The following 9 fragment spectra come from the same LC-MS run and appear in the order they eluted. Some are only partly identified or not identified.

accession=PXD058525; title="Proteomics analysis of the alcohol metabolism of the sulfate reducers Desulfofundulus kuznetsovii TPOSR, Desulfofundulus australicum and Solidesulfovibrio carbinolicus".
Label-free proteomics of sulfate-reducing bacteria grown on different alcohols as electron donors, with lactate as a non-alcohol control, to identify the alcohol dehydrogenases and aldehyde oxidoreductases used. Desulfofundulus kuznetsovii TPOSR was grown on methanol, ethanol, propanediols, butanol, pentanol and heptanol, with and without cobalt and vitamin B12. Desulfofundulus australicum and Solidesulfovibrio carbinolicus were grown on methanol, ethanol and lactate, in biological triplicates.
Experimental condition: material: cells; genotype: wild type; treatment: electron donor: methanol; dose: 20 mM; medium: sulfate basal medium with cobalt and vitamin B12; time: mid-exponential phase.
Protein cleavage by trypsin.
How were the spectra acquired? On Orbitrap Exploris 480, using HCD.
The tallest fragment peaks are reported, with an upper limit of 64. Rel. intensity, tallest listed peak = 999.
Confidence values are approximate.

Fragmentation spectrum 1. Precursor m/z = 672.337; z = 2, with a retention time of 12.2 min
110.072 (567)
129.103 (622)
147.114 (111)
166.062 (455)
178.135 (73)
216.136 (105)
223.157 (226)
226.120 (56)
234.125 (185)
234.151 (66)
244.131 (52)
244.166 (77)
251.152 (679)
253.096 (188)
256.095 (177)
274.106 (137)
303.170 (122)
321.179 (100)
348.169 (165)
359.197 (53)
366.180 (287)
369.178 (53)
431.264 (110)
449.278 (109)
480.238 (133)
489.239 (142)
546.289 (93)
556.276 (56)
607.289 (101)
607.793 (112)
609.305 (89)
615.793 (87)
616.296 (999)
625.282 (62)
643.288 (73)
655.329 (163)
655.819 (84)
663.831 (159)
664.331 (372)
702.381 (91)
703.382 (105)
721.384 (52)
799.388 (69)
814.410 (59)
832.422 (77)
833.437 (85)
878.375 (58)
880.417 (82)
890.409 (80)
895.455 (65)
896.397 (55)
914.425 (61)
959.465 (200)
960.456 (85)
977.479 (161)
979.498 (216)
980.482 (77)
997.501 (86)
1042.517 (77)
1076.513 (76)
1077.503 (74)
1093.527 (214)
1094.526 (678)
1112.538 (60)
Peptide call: no confident match

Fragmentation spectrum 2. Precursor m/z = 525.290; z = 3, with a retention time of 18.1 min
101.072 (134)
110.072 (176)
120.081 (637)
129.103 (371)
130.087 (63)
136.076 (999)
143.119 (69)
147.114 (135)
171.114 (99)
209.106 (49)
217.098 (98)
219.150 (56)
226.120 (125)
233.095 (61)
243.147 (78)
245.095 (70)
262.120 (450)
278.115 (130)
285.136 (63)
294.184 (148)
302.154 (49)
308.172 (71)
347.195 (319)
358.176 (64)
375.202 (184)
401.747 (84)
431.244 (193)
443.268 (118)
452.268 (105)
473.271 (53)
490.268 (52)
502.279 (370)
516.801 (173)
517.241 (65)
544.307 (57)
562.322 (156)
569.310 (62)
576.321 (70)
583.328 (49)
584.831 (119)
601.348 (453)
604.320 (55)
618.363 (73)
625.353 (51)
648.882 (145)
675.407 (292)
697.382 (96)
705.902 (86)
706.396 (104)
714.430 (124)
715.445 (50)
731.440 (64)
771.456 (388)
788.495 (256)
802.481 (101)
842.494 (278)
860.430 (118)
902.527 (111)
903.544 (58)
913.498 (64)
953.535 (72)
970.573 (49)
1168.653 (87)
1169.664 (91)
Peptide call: YNKPTQAGLVAHFK 0.99
Annotated peaks:
101.072 (134) Q immonium
110.072 (176) H immonium
120.081 (637) F immonium
129.103 (371) y1-H2O
130.087 (63) y1-NH3
136.076 (999) Y immonium
143.119 (69) internal-GL-CO
147.114 (135) y1
171.114 (99) internal-GL
209.106 (49) internal-AH
217.098 (98) ?
219.150 (56) ?
226.120 (125) ?
233.095 (61) ?
243.147 (78) internal-NK
245.095 (70) ?
262.120 (450) ?
278.115 (130) b2
285.136 (63) internal-HF
294.184 (148) y2
302.154 (49) ?
308.172 (71) internal-VAH
347.195 (319) ?
358.176 (64) b6-NH3 2+
375.202 (184) ?
401.747 (84) ?
431.244 (193) y3
443.268 (118) ?
452.268 (105) ?
473.271 (53) ?
490.268 (52) ?
502.279 (370) y4
516.801 (173) ?
517.241 (65) ?
544.307 (57) ?
562.322 (156) ?
569.310 (62) ?
576.321 (70) y11-NH3 2+
583.328 (49) ?
584.831 (119) y11 2+
601.348 (453) y5
604.320 (55) b5
618.363 (73) ?
625.353 (51) ?
648.882 (145) y12 2+
675.407 (292) ?
697.382 (96) y13-NH3 2+
705.902 (86) y13 2+
706.396 (104) ?
714.430 (124) y6
715.445 (50) ?
731.440 (64) ?
771.456 (388) y7
788.495 (256) ?
802.481 (101) ?
842.494 (278) y8
860.430 (118) b8
902.527 (111) ?
903.544 (58) ?
913.498 (64) ?
953.535 (72) y9-NH3
970.573 (49) ?
1168.653 (87) y11
1169.664 (91) y11 isotope

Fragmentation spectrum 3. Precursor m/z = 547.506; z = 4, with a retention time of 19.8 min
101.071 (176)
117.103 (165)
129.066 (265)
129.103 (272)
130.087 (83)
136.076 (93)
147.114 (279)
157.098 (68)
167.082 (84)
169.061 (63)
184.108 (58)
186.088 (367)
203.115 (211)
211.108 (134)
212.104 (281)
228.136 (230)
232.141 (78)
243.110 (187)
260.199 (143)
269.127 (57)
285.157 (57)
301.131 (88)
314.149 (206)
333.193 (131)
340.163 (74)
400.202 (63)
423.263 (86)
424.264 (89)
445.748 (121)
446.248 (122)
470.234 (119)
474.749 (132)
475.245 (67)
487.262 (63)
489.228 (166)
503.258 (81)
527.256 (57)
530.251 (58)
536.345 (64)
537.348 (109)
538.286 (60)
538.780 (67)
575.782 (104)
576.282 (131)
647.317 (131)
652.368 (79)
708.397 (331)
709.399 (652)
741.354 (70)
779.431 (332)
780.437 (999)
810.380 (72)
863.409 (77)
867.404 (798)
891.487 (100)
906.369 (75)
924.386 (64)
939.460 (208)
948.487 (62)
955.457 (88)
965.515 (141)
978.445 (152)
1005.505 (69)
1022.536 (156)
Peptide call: no reliable match

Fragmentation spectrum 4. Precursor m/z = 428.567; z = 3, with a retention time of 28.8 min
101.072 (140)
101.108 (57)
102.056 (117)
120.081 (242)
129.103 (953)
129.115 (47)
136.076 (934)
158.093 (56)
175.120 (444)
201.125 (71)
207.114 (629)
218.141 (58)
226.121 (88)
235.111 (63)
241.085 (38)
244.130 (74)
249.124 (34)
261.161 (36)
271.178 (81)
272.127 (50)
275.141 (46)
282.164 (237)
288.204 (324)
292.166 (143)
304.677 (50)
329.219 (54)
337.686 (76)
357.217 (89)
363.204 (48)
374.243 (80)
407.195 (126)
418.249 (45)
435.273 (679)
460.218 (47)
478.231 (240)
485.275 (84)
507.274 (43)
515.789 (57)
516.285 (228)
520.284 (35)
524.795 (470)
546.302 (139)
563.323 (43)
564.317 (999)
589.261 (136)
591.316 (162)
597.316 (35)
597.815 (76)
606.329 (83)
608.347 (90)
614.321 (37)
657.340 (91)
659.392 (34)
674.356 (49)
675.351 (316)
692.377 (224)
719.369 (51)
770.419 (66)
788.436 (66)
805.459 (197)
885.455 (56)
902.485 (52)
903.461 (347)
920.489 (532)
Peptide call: AYKDLQEFLR selected as M+1 0.99
Annotated peaks:
101.072 (140) Q immonium
101.108 (57) K immonium
102.056 (117) E immonium
120.081 (242) F immonium
129.103 (953) ?
129.115 (47) R immonium
136.076 (934) Y immonium
158.093 (56) y1-NH3
175.120 (444) y1
201.125 (71) ?
207.114 (629) a2
218.141 (58) y3 2+
226.121 (88) ?
235.111 (63) b2
241.085 (38) ?
244.130 (74) internal-KD
249.124 (34) ?
261.161 (36) internal-FL
271.178 (81) y2-NH3
272.127 (50) ?
275.141 (46) ?
282.164 (237) ?
288.204 (324) y2
292.166 (143) internal-YK
304.677 (50) ?
329.219 (54) ?
337.686 (76) y5-H2O 2+
357.217 (89) internal-KDL
363.204 (48) b3
374.243 (80) ?
407.195 (126) internal-YKD
418.249 (45) y3-NH3
435.273 (679) y3
460.218 (47) b4-H2O
478.231 (240) b4
485.275 (84) internal-KDLQ
507.274 (43) ?
515.789 (57) y8-H2O 2+
516.285 (228) y8-NH3 2+
520.284 (35) ?
524.795 (470) y8 2+
546.302 (139) y4-H2O
563.323 (43) a5
564.317 (999) y4
589.261 (136) ?
591.316 (162) b5
597.316 (35) y9-H2O 2+
597.815 (76) y9-NH3 2+
606.329 (83) y9 2+
608.347 (90) ?
614.321 (37) ?
657.340 (91) ?
659.392 (34) ?
674.356 (49) ?
675.351 (316) y5-NH3
692.377 (224) y5
719.369 (51) b6
770.419 (66) ?
788.436 (66) y6-NH3
805.459 (197) y6
885.455 (56) ?
902.485 (52) y7-H2O
903.461 (347) y7-NH3
920.489 (532) y7

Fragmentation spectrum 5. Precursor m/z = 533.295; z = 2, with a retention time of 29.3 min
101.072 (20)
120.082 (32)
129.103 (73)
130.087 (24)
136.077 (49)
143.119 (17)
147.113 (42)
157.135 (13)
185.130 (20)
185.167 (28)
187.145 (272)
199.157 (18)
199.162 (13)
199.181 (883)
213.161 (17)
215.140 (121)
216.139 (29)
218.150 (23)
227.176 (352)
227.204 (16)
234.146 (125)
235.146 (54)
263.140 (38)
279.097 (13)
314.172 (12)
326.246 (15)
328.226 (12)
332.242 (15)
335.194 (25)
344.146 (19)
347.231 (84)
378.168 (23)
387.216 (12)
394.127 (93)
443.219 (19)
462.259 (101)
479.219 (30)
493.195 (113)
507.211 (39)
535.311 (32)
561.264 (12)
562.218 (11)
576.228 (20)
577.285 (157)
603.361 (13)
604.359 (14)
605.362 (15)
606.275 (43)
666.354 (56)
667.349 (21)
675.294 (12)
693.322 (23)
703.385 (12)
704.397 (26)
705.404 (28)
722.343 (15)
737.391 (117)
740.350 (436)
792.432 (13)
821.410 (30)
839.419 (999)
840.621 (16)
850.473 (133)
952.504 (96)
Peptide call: LIVYDDLSK 0.99
Annotated peaks:
101.072 (20) ?
120.082 (32) ?
129.103 (73) y1-H2O
130.087 (24) y1-NH3
136.077 (49) Y immonium
143.119 (17) ?
147.113 (42) y1
157.135 (13) ?
185.130 (20) ?
185.167 (28) internal-IV-CO
187.145 (272) ?
199.157 (18) ?
199.162 (13) ?
199.181 (883) a2
213.161 (17) internal-IV
215.140 (121) ?
216.139 (29) ?
218.150 (23) ?
227.176 (352) b2
227.204 (16) ?
234.146 (125) y2
235.146 (54) internal-VY-CO
263.140 (38) internal-VY
279.097 (13) internal-YD
314.172 (12) ?
326.246 (15) b3
328.226 (12) ?
332.242 (15) ?
335.194 (25) ?
344.146 (19) internal-DDL
347.231 (84) y3
378.168 (23) internal-VYD
387.216 (12) ?
394.127 (93) internal-YDD
443.219 (19) ?
462.259 (101) y4
479.219 (30) ?
493.195 (113) internal-VYDD
507.211 (39) internal-YDDL
535.311 (32) ?
561.264 (12) ?
562.218 (11) ?
576.228 (20) ?
577.285 (157) y5
603.361 (13) ?
604.359 (14) ?
605.362 (15) ?
606.275 (43) ?
666.354 (56) ?
667.349 (21) ?
675.294 (12) ?
693.322 (23) ?
703.385 (12) ?
704.397 (26) ?
705.404 (28) ?
722.343 (15) y6-H2O
737.391 (117) ?
740.350 (436) y6
792.432 (13) ?
821.410 (30) y7-H2O
839.419 (999) y7
840.621 (16) ?
850.473 (133) ?
952.504 (96) y8

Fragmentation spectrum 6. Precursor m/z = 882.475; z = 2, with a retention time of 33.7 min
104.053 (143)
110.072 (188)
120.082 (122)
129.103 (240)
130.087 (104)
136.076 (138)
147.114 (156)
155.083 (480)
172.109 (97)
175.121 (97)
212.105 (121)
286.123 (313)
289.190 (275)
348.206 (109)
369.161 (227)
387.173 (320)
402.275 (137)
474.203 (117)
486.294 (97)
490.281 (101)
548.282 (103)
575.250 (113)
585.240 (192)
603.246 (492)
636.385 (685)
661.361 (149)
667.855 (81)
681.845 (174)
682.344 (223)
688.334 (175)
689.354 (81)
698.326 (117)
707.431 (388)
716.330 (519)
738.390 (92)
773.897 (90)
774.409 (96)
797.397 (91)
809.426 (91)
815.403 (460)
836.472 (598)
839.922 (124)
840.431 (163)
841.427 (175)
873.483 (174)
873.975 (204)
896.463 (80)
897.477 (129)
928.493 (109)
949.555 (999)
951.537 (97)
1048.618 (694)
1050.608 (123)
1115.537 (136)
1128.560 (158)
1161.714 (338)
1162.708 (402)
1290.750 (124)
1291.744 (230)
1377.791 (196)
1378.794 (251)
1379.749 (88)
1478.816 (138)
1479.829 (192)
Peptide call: PGMTSELVIEAPHIAAK 0.99
Annotated peaks:
104.053 (143) M immonium
110.072 (188) H immonium
120.082 (122) ?
129.103 (240) y1-H2O
130.087 (104) y1-NH3
136.076 (138) ?
147.114 (156) y1
155.083 (480) b2
172.109 (97) ?
175.121 (97) ?
212.105 (121) ?
286.123 (313) b3
289.190 (275) y3
348.206 (109) internal-PHI
369.161 (227) b4-H2O
387.173 (320) b4
402.275 (137) y4
474.203 (117) b5
486.294 (97) ?
490.281 (101) internal-PHIAA
548.282 (103) ?
575.250 (113) a6
585.240 (192) b6-H2O
603.246 (492) b6
636.385 (685) y6
661.361 (149) ?
667.855 (81) ?
681.845 (174) b13 2+
682.344 (223) b13 2+ isotope
688.334 (175) a7
689.354 (81) ?
698.326 (117) b7-H2O
707.431 (388) y7
716.330 (519) b7
738.390 (92) b14 2+
773.897 (90) b15 2+
774.409 (96) ?
797.397 (91) b8-H2O
809.426 (91) b16 2+
815.403 (460) b8
836.472 (598) y8
839.922 (124) ?
840.431 (163) ?
841.427 (175) ?
873.483 (174) parent-H2O 2+
873.975 (204) parent-NH3 2+
896.463 (80) ?
897.477 (129) ?
928.493 (109) b9
949.555 (999) y9
951.537 (97) ?
1048.618 (694) y10
1050.608 (123) ?
1115.537 (136) ?
1128.560 (158) b11
1161.714 (338) y11
1162.708 (402) y11 isotope
1290.750 (124) y12
1291.744 (230) ?
1377.791 (196) y13
1378.794 (251) y13 isotope
1379.749 (88) ?
1478.816 (138) y14
1479.829 (192) y14 isotope

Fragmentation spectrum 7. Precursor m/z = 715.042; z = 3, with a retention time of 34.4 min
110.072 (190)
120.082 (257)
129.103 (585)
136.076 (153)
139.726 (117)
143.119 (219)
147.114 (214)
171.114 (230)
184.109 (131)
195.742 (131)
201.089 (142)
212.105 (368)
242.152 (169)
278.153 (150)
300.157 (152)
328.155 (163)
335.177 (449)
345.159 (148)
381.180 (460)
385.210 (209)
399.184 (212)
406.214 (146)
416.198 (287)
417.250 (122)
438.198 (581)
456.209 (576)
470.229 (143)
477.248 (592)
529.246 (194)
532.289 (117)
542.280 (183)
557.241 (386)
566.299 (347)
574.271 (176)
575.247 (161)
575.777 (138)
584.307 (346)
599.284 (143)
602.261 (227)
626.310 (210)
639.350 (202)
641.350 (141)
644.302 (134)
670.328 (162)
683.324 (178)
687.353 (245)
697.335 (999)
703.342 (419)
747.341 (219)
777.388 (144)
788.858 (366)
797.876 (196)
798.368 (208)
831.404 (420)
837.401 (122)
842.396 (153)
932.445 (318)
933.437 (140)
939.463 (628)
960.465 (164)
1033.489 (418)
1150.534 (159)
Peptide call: VAEELVLNQLTTGAGNDIER selected as M+1 0.65; or VAEELVLN(deam)QLTTGAGNDIER 0.20; or another sequence or form 0.15
Annotated peaks for the first candidate:
110.072 (190) ?
120.082 (257) ?
129.103 (585) ?
136.076 (153) ?
139.726 (117) ?
143.119 (219) a2
147.114 (214) ?
171.114 (230) b2
184.109 (131) ?
195.742 (131) ?
201.089 (142) ?
212.105 (368) ?
242.152 (169) ?
278.153 (150) ?
300.157 (152) b3
328.155 (163) ?
335.177 (449) ?
345.159 (148) ?
381.180 (460) ?
385.210 (209) ?
399.184 (212) ?
406.214 (146) ?
416.198 (287) y8 2+
417.250 (122) y3
438.198 (581) ?
456.209 (576) ?
470.229 (143) ?
477.248 (592) ?
529.246 (194) ?
532.289 (117) ?
542.280 (183) b5
557.241 (386) ?
566.299 (347) ?
574.271 (176) ?
575.247 (161) ?
575.777 (138) ?
584.307 (346) ?
599.284 (143) ?
602.261 (227) ?
626.310 (210) ?
639.350 (202) ?
641.350 (141) b6
644.302 (134) ?
670.328 (162) ?
683.324 (178) ?
687.353 (245) ?
697.335 (999) ?
703.342 (419) y6
747.341 (219) ?
777.388 (144) ?
788.858 (366) ?
797.876 (196) ?
798.368 (208) ?
831.404 (420) y8
837.401 (122) ?
842.396 (153) ?
932.445 (318) y9
933.437 (140) ?
939.463 (628) ?
960.465 (164) ?
1033.489 (418) y10
1150.534 (159) ?

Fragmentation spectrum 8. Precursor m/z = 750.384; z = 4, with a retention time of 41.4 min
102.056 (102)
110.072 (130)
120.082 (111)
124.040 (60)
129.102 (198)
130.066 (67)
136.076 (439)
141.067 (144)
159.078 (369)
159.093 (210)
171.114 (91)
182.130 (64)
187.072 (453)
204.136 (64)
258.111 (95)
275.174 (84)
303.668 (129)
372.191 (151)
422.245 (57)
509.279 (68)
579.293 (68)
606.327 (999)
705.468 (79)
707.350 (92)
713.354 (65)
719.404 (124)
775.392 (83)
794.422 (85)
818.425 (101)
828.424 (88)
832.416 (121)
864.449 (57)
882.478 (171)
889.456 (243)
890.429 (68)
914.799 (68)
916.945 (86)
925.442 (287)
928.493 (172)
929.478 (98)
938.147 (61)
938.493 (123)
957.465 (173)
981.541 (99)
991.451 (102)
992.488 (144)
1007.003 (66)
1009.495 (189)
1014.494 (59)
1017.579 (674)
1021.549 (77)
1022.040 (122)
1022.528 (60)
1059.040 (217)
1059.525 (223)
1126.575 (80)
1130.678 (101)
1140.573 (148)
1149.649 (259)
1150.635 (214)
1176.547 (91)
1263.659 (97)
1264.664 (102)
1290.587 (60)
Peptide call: GEADVDKLEWGALNVHN(deam)PAVYLPSFAGK 0.85; or GEADVDKLEWGALN(deam)VHNPAVYLPSFAGK 0.10
Annotated peaks for the first candidate:
102.056 (102) E immonium
110.072 (130) H immonium
120.082 (111) F immonium
124.040 (60) ?
129.102 (198) y1-H2O
130.066 (67) ?
136.076 (439) Y immonium
141.067 (144) ?
159.078 (369) a2
159.093 (210) W immonium
171.114 (91) internal-AV
182.130 (64) ?
187.072 (453) b2
204.136 (64) y2
258.111 (95) b3
275.174 (84) y3
303.668 (129) y6 2+
372.191 (151) ?
422.245 (57) y4
509.279 (68) y5
579.293 (68) ?
606.327 (999) y6
705.468 (79) ?
707.350 (92) ?
713.354 (65) ?
719.404 (124) y7
775.392 (83) ?
794.422 (85) ?
818.425 (101) ?
828.424 (88) b8
832.416 (121) ?
864.449 (57) y16 2+
882.478 (171) y8
889.456 (243) ?
890.429 (68) ?
914.799 (68) ?
916.945 (86) b17-NH3 2+
925.442 (287) b17 2+
928.493 (172) y18 2+
929.478 (98) ?
938.147 (61) y26 3+
938.493 (123) ?
957.465 (173) b9
981.541 (99) y9
991.451 (102) ?
992.488 (144) ?
1007.003 (66) ?
1009.495 (189) b19 2+
1014.494 (59) ?
1017.579 (674) ?
1021.549 (77) y19 2+
1022.040 (122) ?
1022.528 (60) ?
1059.040 (217) b20 2+
1059.525 (223) ?
1126.575 (80) ?
1130.678 (101) ?
1140.573 (148) b21 2+
1149.649 (259) y11
1150.635 (214) ?
1176.547 (91) ?
1263.659 (97) ?
1264.664 (102) y12
1290.587 (60) ?

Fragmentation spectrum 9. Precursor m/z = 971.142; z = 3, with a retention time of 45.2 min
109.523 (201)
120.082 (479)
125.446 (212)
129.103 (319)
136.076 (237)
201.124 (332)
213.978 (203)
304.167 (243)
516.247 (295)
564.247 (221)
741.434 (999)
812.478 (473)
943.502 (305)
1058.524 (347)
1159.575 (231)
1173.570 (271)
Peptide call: VTPYGRDELAEMAASFNDMAPQLVER selected as M+1 0.35; or VTPYGRDELAEMAASFN(deam)DMAPQLVER 0.20; or another sequence or form 0.45
Annotated peaks for the first candidate:
109.523 (201) ?
120.082 (479) F immonium
125.446 (212) ?
129.103 (319) ?
136.076 (237) Y immonium
201.124 (332) b2
213.978 (203) ?
304.167 (243) y2
516.247 (295) ?
564.247 (221) ?
741.434 (999) y6
812.478 (473) y7
943.502 (305) y8
1058.524 (347) y9
1159.575 (231) ?
1173.570 (271) ?